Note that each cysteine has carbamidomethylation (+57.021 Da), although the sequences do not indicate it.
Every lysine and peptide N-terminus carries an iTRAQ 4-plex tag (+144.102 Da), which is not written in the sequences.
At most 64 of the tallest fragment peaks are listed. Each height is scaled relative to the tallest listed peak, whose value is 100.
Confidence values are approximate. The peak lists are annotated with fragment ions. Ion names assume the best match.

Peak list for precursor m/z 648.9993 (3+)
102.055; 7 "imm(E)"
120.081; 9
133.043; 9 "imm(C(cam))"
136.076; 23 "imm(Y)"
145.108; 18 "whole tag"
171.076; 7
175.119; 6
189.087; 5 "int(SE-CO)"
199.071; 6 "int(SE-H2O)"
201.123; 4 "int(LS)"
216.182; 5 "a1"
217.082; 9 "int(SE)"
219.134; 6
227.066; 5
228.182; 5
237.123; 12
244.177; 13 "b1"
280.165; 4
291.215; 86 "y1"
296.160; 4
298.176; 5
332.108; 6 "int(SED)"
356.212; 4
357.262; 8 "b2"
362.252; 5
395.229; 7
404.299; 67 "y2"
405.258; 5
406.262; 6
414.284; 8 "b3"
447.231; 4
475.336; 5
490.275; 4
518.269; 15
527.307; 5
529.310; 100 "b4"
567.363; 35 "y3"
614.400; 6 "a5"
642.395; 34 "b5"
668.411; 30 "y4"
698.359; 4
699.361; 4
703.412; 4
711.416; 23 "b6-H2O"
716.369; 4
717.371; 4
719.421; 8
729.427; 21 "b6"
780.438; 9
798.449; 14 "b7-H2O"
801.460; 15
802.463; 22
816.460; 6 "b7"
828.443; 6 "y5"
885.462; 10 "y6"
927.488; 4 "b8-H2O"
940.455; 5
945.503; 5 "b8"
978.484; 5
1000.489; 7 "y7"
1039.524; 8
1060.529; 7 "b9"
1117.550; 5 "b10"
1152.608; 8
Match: VLGDLSSEDGCTYLK
Conf.: 99%
Monoisotopic mass: 1943.9754 Da
Mass error: +0.4 ppm
Bonds covered: 14 of 14
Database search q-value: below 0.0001
Protein: Methylcrotonoyl-CoA carboxylase subunit alpha, mitochondrial (Mccc1, Q99MR8)
Position in protein: 581-595
Observed mass: 1943.976 Da

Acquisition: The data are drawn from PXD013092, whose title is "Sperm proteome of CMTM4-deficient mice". Sample organism: Mus musculus. Sample details: material: sperm; itraq mix: Cmtm4 knockout and wild type. The proteins underwent trypsin digestion. MS used: Q Exactive.